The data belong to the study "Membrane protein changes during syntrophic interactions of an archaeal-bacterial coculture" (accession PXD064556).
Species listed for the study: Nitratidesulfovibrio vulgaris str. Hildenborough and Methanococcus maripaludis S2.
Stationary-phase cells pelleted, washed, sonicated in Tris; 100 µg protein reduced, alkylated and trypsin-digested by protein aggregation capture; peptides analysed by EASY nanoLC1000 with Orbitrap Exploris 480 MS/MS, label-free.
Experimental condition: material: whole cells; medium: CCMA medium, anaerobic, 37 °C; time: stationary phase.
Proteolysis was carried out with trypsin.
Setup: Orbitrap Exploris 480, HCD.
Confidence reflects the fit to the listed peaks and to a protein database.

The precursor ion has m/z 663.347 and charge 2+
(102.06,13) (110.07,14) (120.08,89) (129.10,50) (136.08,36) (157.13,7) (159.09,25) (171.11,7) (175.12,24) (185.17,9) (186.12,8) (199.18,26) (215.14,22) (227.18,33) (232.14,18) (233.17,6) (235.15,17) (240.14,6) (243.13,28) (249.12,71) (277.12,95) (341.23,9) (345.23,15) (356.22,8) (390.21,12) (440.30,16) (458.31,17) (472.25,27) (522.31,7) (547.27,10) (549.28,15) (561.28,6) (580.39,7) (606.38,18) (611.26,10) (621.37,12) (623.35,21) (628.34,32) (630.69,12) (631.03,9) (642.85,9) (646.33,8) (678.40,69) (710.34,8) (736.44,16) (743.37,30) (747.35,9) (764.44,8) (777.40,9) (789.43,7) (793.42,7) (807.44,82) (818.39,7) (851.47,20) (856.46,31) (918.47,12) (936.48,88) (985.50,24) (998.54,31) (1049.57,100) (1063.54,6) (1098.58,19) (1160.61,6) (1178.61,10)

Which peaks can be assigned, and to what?
102.06 → imm E
120.08 → imm F
136.08 → imm Y
171.11 → IG internal
175.12 → y1
199.18 → II-28 internal
215.14 → EL-28 internal
227.18 → II internal
232.14 → y2
243.13 → EL internal
249.12 → a2
277.12 → b2
345.23 → y3
390.21 → b3
440.30 → y4-18
458.31 → y4
621.37 → y5
678.40 → y6
789.43 → y7-18
807.44 → y7
918.47 → y8-18
936.48 → y8
1049.57 → y9
1160.61 → y10-18
1178.61 → y10

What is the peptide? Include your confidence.
FELEEGYIIGR [0.99]

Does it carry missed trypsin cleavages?
The peptide contains none.

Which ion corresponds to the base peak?
The peak at m/z 1049.57 is the ion y9, which here means the last 9 residues (LEEGYIIGR), charge 1+.